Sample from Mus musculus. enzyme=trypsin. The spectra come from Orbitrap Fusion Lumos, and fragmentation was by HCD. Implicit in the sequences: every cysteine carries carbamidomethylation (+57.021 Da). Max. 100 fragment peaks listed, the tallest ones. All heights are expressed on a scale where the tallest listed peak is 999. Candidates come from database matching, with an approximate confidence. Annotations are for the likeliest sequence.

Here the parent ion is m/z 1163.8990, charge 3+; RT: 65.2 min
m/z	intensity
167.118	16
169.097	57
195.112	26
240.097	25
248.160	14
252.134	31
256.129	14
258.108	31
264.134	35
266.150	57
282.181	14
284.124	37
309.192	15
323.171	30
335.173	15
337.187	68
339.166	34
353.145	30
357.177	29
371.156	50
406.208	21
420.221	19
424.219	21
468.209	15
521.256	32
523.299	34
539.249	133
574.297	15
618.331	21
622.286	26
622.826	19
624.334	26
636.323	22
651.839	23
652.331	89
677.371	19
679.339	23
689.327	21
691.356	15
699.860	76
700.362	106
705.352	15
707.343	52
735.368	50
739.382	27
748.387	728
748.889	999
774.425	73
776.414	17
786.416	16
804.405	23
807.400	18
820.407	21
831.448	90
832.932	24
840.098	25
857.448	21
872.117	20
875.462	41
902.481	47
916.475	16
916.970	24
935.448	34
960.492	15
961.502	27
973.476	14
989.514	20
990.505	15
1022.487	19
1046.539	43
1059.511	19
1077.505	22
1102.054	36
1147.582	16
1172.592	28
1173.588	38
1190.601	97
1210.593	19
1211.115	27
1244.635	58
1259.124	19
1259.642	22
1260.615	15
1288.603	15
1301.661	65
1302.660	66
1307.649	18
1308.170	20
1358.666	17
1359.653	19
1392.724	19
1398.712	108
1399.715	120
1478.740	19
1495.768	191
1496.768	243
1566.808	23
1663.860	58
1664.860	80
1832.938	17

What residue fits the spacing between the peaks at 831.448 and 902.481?
For a gap of 71.033, the match is alanine (A), with residue mass 71.037.

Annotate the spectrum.
523.299 is y5 | 677.371 is y7 +PG | 774.425 is y8 +P | 831.448 is y9 +G | 902.481 is y10 +A | 989.514 is y11 +S | 1046.539 is y12 +G | 1147.582 is y13 +T | 574.297 is y13²⁺ | 1244.635 is y14 +P | 622.826 is y14²⁺ | 1301.661 is y15 +G | 1398.712 is y16 +P | 699.860 is y16²⁺ | 1495.768 is y17 +P | 748.387 is y17²⁺ | 1566.808 is y18 +A | 1663.860 is y19 +P | 916.475 is y21²⁺ +PA | 1259.124 is y28²⁺ | 258.108 is b2 +EQ | 357.177 is b3 +V | 1478.740 is y17-NH3 | 739.382 is y17-H2O²⁺ | 240.097 is b2-H2O | 339.166 is b3-H2O | 875.462 is b9-H3PO4 | 1190.601 is b12-H3PO4 | 252.134 is int. PPG | 256.129 is int. SPA | 266.150 is int. PPA | 282.181 is int. IPA | 284.124 is int. PAD | 323.171 is int. APPG | 337.187 is int. PPAA | 371.156 is int. PADS | 406.208 is int. PGPPG | 424.219 is int. PPAAS | 468.209 is int. PADSP | 539.249 is int. PPAASD | 700.362 is y16²⁺+i | 748.889 is y17²⁺+i | 916.970 is y21²⁺+i | 1302.660 is y15+i | 1399.715 is y16+i | 1496.768 is y17+i | 1664.860 is y19+i

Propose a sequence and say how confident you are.
* EQVVT(+79.97)PPAASDIPADSPAPAPPGPTGSAGPPGPPGPR (95%)

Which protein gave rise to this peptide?
SH3-containing GRB2-like protein 3-interacting protein 1 (Sgip1, Q8VD37), residues 331 to 367.

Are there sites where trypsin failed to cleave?
It has none.

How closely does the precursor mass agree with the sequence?
Calculated m/z 1163.8944 implies an error of +4.0 ppm.

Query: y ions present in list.
y5, y7, y8, y9, y10, y11, y12, y13, y14, y15, y16, y17, y18, y19, y21 and y28.